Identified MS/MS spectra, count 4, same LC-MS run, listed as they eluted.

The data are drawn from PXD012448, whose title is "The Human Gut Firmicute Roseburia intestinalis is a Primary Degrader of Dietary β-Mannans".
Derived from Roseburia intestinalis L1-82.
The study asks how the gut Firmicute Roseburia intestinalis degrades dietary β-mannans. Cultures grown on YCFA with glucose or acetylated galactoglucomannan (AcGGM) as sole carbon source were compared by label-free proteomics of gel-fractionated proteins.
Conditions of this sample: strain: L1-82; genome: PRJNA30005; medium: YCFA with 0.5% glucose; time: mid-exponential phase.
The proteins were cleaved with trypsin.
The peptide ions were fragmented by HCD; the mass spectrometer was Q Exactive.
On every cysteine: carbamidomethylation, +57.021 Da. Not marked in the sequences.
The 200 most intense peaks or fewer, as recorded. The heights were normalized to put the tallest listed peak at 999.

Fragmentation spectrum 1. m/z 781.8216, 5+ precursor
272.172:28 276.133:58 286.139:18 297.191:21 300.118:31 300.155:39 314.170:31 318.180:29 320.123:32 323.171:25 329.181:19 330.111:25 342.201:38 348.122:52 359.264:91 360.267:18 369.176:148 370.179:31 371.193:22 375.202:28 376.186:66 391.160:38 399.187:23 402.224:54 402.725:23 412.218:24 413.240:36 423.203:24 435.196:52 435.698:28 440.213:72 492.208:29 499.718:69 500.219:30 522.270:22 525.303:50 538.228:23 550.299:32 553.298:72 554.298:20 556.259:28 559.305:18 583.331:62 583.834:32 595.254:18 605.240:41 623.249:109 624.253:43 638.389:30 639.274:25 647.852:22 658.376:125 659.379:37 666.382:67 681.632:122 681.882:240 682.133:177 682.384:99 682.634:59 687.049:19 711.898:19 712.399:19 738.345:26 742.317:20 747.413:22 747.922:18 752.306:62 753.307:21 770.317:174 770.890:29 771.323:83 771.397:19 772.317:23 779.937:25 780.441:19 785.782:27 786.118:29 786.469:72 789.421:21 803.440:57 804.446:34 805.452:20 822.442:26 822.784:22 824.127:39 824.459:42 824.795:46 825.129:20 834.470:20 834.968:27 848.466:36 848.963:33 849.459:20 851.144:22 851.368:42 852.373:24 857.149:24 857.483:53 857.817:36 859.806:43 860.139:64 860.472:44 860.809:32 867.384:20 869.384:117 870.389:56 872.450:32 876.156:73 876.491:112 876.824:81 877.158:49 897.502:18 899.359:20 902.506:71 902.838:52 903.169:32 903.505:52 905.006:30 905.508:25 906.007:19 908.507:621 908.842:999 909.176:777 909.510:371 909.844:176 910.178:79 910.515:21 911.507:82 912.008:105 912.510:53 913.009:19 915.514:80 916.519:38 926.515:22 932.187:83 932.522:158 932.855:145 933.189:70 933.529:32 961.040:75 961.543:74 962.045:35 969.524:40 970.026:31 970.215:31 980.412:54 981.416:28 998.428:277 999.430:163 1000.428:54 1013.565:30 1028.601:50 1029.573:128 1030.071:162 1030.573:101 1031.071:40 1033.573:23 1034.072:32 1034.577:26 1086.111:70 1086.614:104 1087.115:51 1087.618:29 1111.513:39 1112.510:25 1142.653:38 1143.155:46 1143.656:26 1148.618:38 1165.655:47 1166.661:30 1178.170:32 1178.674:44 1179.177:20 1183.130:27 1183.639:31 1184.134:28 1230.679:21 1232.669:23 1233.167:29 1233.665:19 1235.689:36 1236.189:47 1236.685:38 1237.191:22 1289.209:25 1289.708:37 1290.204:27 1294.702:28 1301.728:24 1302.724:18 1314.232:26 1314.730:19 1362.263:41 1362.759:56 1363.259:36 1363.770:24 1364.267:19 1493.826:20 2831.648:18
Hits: {"MTDFGAFVELAPGVDALLHVSQIAKEHIEKPSDVLK": 0.99}
Formula: C177H282N44O53S
Calculated mass: 3904.0445 Da
Intensity explained: 72%
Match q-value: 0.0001
Order taken from the database: M1-D3, F4-A6, S21-I23, P31-D33, V34-K36
Marked peaks: 908.842: y25(3+) iso1; 909.176: y25(3+) iso2; 908.507: y25(3+); 909.510: y25(3+) iso3; 998.428: b9; 770.317: b7; 999.430: b9 iso1; 1030.071: y18(2+) iso1; 932.522: y26(3+) iso1; 369.176: int. PGVD; 932.855: y26(3+) iso2; 1029.573: y18(2+); 658.376: y6; 869.384: b8; 876.491: y24(3+) iso1; 623.249: b6; 912.008: y16(2+) iso1; 1086.614: y19(2+) iso1; 1030.573: y18(2+) iso2; 359.264: y3; 771.323: b7 iso1; 932.187: y26(3+); 911.507: y16(2+); 876.824: y24(3+) iso2; 915.514: y8; 961.040: y17(2+); 961.543: y17(2+) iso1; 876.156: y24(3+); 440.213: int. PGVDA; 553.298: int. PGVDAL; 786.469: y7; 902.506: y16-18(2+); 933.189: y26(3+) iso3; 1086.111: y19(2+); 376.186: int. FVE; 752.306: b7-18; 583.331: y10(2+); 276.133: int. FGA; 870.389: b8 iso1; 1362.759: y25(2+) iso1; 980.412: b9-18; 1000.428: b9 iso2; 912.510: y16(2+) iso2; 857.483: y23(3+) iso1; 348.122: b3; 1087.115: y19(2+) iso2; 1028.601: y9; 877.158: y24(3+) iso3; 1165.655: y10; 1236.189: y22(2+) iso1; 1143.155: y20(2+) iso1; 824.795: y22(3+) iso2; 1178.674: y21(2+) iso1; 624.253: b6 iso1; 851.368: b8-18; 824.459: y22(3+) iso1; 1362.263: y25(2+); 605.240: b6-18; 1031.071: y18(2+) iso3; 1111.513: b10; 824.127: y22(3+); 300.155: int. DAL; 391.160: int. DFGA; 916.519: y8 iso1; 1236.685: y22(2+) iso2; 1142.653: y20(2+); 342.201: int. VEL; 659.379: y6 iso1; 857.817: y23(3+) iso2; 413.240: int. VELA; 1235.689: y22(2+); 1363.259: y25(2+) iso2; 962.045: y17(2+) iso2; 320.123: a3; 1178.170: y21(2+); 583.834: y10(2+) iso1; 314.170: int. ELA; 370.179: int. PGVD iso1; 300.118: int. PSD; 1166.661: y10 iso1; 786.118: y21(3+) iso1; 318.180: int. AFV; 1087.618: y19(2+) iso3; 375.202: int. GAFV; 981.416: b9-18 iso1; 1294.702: y11; 785.782: y21(3+); 1143.656: y20(2+) iso2; 330.111: b3-18; 1112.510: b10 iso1; 852.373: b8-18 iso1; 1363.770: y25(2+) iso3; 423.203: int. FGAF; 857.149: y23(3+); 399.187: int. PSDV; 1237.191: y22(2+) iso3; 747.413: y13(2+); 647.852: y11(2+); 753.307: b7-18 iso1; 742.317: a7; 825.129: y22(3+) iso3; 1179.177: y21(2+) iso2; 554.298: int. PGVDAL iso1; 1493.826: y13; 712.399: y12(2+) iso1; 711.898: y12(2+); 913.009: y16(2+) iso3; 329.181: int. SQI; 286.139: int. VDA; 897.502: y8-18; 595.254: a6; 360.267: y3 iso1

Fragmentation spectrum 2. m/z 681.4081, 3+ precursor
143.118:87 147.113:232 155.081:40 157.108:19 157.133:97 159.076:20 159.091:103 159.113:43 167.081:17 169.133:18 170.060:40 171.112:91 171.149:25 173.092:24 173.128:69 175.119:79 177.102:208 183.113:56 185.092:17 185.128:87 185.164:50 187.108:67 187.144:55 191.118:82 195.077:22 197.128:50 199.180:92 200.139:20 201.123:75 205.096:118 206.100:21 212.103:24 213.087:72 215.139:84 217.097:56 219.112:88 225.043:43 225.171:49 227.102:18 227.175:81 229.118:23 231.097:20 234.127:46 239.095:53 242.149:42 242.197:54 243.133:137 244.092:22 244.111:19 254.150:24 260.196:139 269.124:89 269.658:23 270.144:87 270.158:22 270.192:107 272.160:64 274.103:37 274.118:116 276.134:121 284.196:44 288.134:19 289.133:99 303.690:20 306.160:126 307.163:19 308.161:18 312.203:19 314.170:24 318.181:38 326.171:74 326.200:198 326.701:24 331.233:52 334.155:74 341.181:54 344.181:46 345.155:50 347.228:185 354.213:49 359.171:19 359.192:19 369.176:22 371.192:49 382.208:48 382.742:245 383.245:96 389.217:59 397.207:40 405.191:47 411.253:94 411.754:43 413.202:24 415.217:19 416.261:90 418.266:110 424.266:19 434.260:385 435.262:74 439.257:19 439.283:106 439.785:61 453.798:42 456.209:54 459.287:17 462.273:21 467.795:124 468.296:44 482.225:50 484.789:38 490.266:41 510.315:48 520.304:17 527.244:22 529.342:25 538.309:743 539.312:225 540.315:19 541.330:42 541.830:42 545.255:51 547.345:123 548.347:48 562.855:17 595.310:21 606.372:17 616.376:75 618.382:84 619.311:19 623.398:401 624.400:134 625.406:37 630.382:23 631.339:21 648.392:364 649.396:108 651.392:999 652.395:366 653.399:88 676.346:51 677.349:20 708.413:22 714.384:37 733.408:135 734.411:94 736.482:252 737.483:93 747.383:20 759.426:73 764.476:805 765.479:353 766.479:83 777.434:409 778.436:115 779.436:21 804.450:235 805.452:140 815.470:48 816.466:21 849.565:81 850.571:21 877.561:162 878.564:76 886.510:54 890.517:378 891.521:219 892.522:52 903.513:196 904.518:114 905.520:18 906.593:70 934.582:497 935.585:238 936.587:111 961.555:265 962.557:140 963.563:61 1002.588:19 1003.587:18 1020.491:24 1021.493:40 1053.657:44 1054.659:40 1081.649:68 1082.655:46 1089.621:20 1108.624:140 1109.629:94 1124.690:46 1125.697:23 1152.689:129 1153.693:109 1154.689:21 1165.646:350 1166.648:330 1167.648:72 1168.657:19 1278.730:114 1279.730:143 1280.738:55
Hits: {"RIPGNILLGFALETISSLK": 0.99}
Formula: C94H160N24O26
Calculated mass: 2041.1936 Da
Intensity explained: 77%
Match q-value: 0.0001
Order taken from the database: R1-I2, P3-G4
Marked peaks: 651.392: b6; 764.476: b7; 538.309: b5; 934.582: b9; 777.434: y7; 623.398: a6; 434.260: y4; 890.517: y8; 652.395: b6 iso1; 648.392: y6; 765.479: b7 iso1; 1165.646: y11; 1166.648: y11 iso1; 961.555: y9; 736.482: a7; 382.742: b7(2+); 935.585: b9 iso1; 147.113: y1; 539.312: b5 iso1; 891.521: y8 iso1; 177.102: int. GF-28; 326.200: b6(2+); 347.228: y3; 877.561: b8; 1279.730: y12 iso1; 962.557: y9 iso1; 1108.624: y10; 260.196: y2; 243.133: int. LE; 624.400: a6 iso1; 1152.689: b11; 467.795: b9(2+); 547.345: y5; 276.134: int. GFA; 205.096: int. GF; 778.436: y7 iso1; 1278.730: y12; 936.587: b9 iso2; 1153.693: b11 iso1; 649.396: y6 iso1; 270.192: b2; 439.283: b8(2+); 157.133: int. AL-28; 383.245: b7(2+) iso1; 1109.629: y10 iso1; 737.483: a7 iso1; 199.180: int. IL-28; 171.112: int. LG; 269.124: int. PGN; 653.399: b6 iso2; 219.112: int. FA; 143.118: int. LG-28; 185.128: int. AL; 215.139: int. TI; 766.479: b7 iso2; 191.118: int. FA-28; 849.565: a8; 227.175: int. IL; 175.119: b3-18(2+); 878.564: b8 iso1; 201.123: int. IS; 326.171: int. LET-18; 435.262: y4 iso1; 759.426: y7-18; 1167.648: y11 iso2; 213.087: int. ET-18; 906.593: a9; 173.128: int. IS-28; 1081.649: b10; 963.563: y9 iso2; 439.785: b8(2+) iso1; 389.217: y7(2+); 183.113: int. IS-18; 1280.738: y12 iso2; 187.144: int. TI-28; 242.197: a2; 892.522: y8 iso2; 197.128: int. TI-18; 510.315: a5; 382.208: int. IPGN; 548.347: y5 iso1; 1082.655: b10 iso1; 1124.690: a11; 344.181: int. LET; 468.296: b9(2+) iso1; 1053.657: a10; 284.196: int. LLG; 541.830: b10(2+) iso1; 541.330: b10(2+); 155.081: int. PG; 1054.659: a10 iso1; 318.181: int. LGF; 625.406: a6 iso2; 326.701: b6(2+) iso1; 314.170: int. ALE; 269.658: b5(2+); 630.382: y6-18; 1125.697: a11 iso1; 850.571: a8 iso1; 1154.689: b11 iso2; 779.436: y7 iso2; 206.100: int. GF iso1; 231.097: int. ET; 1168.657: y11 iso3; 540.315: b5 iso2; 415.217: int. ALET; 424.266: b4
Probably co-isolated: WFATGIAGFSVVADSLSAIK [z=3] - 331.233: y3; 334.155: b2; 405.191: b3; 418.266: y4; 618.382: y6; 676.346: b6; 733.408: y7; 747.383: b7; 804.450: y8; 903.513: y9; 1002.588: y10

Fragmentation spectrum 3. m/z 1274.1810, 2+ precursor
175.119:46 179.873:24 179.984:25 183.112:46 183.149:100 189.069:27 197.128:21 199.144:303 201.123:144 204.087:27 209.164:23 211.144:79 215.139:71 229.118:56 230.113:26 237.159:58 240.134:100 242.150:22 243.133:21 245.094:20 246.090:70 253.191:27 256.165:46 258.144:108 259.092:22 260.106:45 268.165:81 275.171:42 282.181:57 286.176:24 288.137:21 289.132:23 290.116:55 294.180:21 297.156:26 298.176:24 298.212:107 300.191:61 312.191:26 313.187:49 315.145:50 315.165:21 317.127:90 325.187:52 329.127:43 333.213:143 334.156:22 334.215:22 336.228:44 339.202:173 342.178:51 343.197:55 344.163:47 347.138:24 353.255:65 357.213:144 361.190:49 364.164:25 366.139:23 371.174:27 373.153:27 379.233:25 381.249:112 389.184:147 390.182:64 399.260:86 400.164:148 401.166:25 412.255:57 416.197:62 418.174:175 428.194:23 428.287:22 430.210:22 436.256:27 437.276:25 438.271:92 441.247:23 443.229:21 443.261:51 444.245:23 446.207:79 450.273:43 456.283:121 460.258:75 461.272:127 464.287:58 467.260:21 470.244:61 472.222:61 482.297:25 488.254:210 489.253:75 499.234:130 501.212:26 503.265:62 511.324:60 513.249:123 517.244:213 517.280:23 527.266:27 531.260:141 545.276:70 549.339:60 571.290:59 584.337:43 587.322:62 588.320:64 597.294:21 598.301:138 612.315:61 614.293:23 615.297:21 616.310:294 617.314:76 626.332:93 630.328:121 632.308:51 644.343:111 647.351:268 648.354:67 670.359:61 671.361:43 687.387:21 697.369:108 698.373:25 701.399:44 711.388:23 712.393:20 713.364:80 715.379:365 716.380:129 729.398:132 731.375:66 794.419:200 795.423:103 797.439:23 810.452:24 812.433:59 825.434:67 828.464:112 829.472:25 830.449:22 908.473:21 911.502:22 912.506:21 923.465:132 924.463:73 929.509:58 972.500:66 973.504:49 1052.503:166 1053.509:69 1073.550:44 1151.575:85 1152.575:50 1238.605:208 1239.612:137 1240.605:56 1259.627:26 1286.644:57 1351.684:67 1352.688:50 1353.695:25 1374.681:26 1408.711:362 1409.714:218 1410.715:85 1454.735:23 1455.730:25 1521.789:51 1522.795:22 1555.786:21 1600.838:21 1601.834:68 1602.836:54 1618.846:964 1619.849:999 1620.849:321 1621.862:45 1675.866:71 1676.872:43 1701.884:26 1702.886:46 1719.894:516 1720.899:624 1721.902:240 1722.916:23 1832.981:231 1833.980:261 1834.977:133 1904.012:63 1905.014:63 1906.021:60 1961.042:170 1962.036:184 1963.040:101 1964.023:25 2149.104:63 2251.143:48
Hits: {"VVVTGMGAITPIGLSVEEFWQSVK": 0.99}
Formula: C117H187N27O34S
Calculated mass: 2546.3454 Da
Intensity explained: 69%
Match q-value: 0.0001
Order taken from the database: S22-K24
Marked peaks: 1619.849: y14 iso1; 1618.846: y14; 1720.899: y15 iso1; 1719.894: y15; 715.379: b8; 1408.711: y12; 1620.849: y14 iso2; 199.144: b2; 647.351: y5; 1833.980: y16 iso1; 1721.902: y15 iso2; 1832.981: y16; 1409.714: y12 iso1; 1238.605: y10; 794.419: y6; 1962.036: y18 iso1; 1961.042: y18; 1052.503: y8; 389.184: int. VTGM; 357.213: int. VVTG; 201.123: int. VT; 333.213: y3; 1239.612: y10 iso1; 1834.977: y16 iso2; 923.465: y7; 716.380: b8 iso1; 461.272: y4; 630.328: y5-17; 456.283: b5; 828.464: b9; 381.249: b4-18; 644.343: b7; 258.144: int. VTG; 697.369: b8-18; 298.212: b3; 795.423: y6 iso1; 1963.040: y18 iso2; 183.149: int. PI-28; 240.134: int. VTG-18; 626.332: b7-18; 438.271: b5-18; 317.127: int. GMGA; 399.260: b4; 1151.575: y9; 1410.715: y12 iso2; 268.165: int. PIG; 211.144: int. PI; 924.463: y7 iso1; 215.139: int. IT; 246.090: int. GMG; 1053.509: y8 iso1; 648.354: y5 iso1; 1351.684: y11; 972.500: y18-17(2+); 1904.012: y17; 2149.104: y20; 1905.014: y17 iso1; 587.322: b6; 300.191: int. VVT; 1906.021: y17 iso2; 929.509: b10; 282.181: int. VVT-18; 1240.605: y10 iso2; 229.118: int. VE; 343.197: int. GAIT; 290.116: int. TGM; 1521.789: y13; 443.261: y4-18; 1152.575: y9 iso1; 315.145: int. WQ; 1352.688: y11 iso1; 183.112: int. VT-18; 1702.886: y15-18 iso1; 260.106: int. MGA; 1621.862: y14 iso3; 189.069: int. GM; 297.156: int. QSV-18; 312.191: int. ITP; 1701.884: y15-18; 829.472: b9 iso1; 698.373: b8-18 iso1; 1353.695: y11 iso2; 810.452: b9-18; 347.138: int. TGMG; 286.176: int. AIT; 444.245: y4-17; 1722.916: y15 iso3; 334.156: int. FW; 259.092: int. EE; 428.287: a5; 1522.795: y13 iso1; 334.215: y3 iso1; 911.502: b10-18; 242.150: int. GAI; 687.387: a8; 912.506: b10-18 iso1; 1600.838: y14-18; 197.128: int. IT-18; 294.180: int. ITP-18; 908.473: y16-17(2+); 315.165: int. QSV

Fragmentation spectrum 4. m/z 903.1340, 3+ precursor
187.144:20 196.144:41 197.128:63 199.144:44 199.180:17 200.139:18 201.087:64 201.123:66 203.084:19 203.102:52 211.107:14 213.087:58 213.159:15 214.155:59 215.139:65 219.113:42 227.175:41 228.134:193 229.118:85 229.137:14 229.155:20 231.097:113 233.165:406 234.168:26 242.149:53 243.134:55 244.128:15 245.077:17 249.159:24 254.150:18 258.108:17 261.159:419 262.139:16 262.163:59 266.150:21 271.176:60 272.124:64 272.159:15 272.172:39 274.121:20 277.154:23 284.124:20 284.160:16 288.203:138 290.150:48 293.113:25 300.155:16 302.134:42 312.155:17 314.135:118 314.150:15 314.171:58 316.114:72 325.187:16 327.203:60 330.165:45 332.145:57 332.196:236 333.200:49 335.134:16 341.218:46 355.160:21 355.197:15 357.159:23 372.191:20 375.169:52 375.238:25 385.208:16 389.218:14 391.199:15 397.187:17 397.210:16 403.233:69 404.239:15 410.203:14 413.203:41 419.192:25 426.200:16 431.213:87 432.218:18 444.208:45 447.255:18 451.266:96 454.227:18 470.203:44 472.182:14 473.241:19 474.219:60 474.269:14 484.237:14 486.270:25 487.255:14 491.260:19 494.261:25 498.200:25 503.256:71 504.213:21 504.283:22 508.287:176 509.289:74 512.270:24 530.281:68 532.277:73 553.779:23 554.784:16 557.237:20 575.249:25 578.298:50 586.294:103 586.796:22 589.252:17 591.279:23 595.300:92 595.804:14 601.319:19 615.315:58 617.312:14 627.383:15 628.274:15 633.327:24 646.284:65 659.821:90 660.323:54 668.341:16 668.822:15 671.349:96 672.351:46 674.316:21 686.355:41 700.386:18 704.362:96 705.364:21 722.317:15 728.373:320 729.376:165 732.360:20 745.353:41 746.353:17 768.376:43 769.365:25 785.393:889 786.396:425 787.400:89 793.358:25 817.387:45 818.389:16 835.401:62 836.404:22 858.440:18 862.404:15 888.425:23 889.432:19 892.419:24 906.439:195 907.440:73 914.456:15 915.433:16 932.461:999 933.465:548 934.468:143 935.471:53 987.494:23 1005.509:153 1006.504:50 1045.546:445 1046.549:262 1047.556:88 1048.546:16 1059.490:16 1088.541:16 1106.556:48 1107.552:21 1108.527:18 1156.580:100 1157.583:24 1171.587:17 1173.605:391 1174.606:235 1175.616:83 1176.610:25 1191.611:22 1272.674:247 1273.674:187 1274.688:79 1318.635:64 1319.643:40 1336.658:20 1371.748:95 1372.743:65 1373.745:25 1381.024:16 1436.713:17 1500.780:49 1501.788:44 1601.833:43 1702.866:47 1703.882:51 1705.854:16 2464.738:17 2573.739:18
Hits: {"LFAAETAMAVTTEVVQLFGGYGYIR": 0.99}
Formula: C125H191N29O36S
Calculated mass: 2706.3727 Da
Intensity explained: 81%
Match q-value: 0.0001
Order taken from the database: L1-F2, I24-R25
Marked peaks: 932.461: y8; 785.393: y7; 933.465: y8 iso1; 1045.546: y9; 786.396: y7 iso1; 261.159: b2; 233.165: a2; 1173.605: y10; 728.373: y6; 1046.549: y9 iso1; 1272.674: y11; 332.196: b3; 1174.606: y10 iso1; 906.439: b9; 228.134: int. VQ; 1273.674: y11 iso1; 508.287: y4; 729.376: y6 iso1; 1005.509: b10; 934.468: y8 iso2; 288.203: y2; 314.135: int. TTE-18; 231.097: int. ET; 1156.580: y10-17; 671.349: y5; 451.266: y3; 704.362: b7; 1371.748: y12; 787.400: y7 iso2; 1047.556: y9 iso2; 431.213: int. VTTE; 229.118: int. EV; 1175.616: y10 iso2; 1274.688: y11 iso2; 509.289: y4 iso1; 907.440: b9 iso1; 532.277: b5; 403.233: b4; 201.123: int. VT; 1372.743: y12 iso1; 201.087: int. AE; 1318.635: b13-18; 272.124: int. AAE; 835.401: b8; 327.203: int. VVQ; 271.176: y2-17; 262.163: b2 iso1; 214.155: int. QL-28; 615.315: b6-18; 213.087: int. ET-18; 332.145: int. TTE; 935.471: y8 iso3; 242.149: int. QL; 203.102: int. TT; 375.169: int. TAMA; 1703.882: y15 iso1; 1006.504: b10 iso1; 333.200: b3 iso1; 1500.780: y13; 1106.556: b11; 290.150: int. FAA; 1702.866: y15; 341.218: int. VQL; 672.351: y5 iso1; 817.387: b8-18; 330.165: int. TEV; 199.144: int. VV; 1501.788: y13 iso1; 1601.833: y14; 302.134: int. AET; 219.113: int. FA; 686.355: b7-18; 1319.643: b13-18 iso1; 234.168: a2 iso1; 419.192: int. FAAE; 1373.745: y12 iso2; 375.238: a4; 1176.610: y10 iso3; 1157.583: y10-17 iso1; 633.327: b6; 249.159: int. YI-28; 277.154: int. YI; 888.425: b9-18; 987.494: b10-18; 836.404: b8 iso1; 504.283: a5; 705.364: b7 iso1; 1107.552: b11 iso1; 274.121: int. AMA; 284.124: int. AET-18; 889.432: b9-18 iso1; 203.084: int. AM; 491.260: y4-17; 200.139: int. VQ-28; 432.218: int. VTTE iso1; 254.150: int. AVT-18; 312.155: int. TEV-18; 915.433: y8-17; 335.134: int. GGYG; 818.389: b8-18 iso1; 272.159: int. AVT; 404.239: b4 iso1; 389.218: int. QLF; 229.137: int. VQ iso1; 211.107: int. EV-18